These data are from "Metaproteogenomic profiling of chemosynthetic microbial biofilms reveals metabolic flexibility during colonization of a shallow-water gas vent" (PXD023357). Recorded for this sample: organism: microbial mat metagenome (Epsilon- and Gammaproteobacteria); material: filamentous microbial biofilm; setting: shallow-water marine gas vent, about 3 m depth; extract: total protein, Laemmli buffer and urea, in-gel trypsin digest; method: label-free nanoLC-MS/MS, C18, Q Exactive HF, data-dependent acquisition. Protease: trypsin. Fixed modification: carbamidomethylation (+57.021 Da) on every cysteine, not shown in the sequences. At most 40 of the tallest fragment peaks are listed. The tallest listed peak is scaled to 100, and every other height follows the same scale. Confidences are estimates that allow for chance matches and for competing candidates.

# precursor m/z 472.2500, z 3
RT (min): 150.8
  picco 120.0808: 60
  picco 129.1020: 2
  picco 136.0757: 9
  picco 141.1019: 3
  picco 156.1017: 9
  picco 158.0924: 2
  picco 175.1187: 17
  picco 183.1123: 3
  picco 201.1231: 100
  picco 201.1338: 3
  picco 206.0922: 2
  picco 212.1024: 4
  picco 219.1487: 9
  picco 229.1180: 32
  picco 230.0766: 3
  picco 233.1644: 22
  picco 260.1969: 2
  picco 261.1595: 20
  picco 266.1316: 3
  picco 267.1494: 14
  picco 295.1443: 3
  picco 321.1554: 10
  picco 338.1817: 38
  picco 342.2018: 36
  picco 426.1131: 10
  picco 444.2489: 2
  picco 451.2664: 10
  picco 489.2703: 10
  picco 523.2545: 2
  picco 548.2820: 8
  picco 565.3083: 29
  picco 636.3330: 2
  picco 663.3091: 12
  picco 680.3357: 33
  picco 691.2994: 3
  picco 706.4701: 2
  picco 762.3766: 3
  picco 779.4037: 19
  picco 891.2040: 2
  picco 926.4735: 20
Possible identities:
* DILFFVDNIYR: 0.99
Modified residues: none | Precursor mass error: -0.8 ppm | Share of listed intensity explained: 89% | Backbone bonds with an ion: 9 of 10 | Order taken from the database: D1-I2
Peaks accounted for: immonium F 120.0808; immonium Y 136.0757; y1-NH3+ 158.0924; y1+ 175.1187; a2+ 201.1231; b2+ 229.1180; int DN 230.0766; int LF-CO 233.1644; int LF 261.1595; int FF-CO 267.1494; int FF 295.1443; y2-NH3+ 321.1554; y2+ 338.1817; b3+ 342.2018; y3+ 451.2664; b4+ 489.2703; y4-NH3+ 548.2820; y4+ 565.3083; b5+ 636.3330; y5-NH3+ 663.3091; y5+ 680.3357; y6-NH3+ 762.3766; y6+ 779.4037; y7+ 926.4735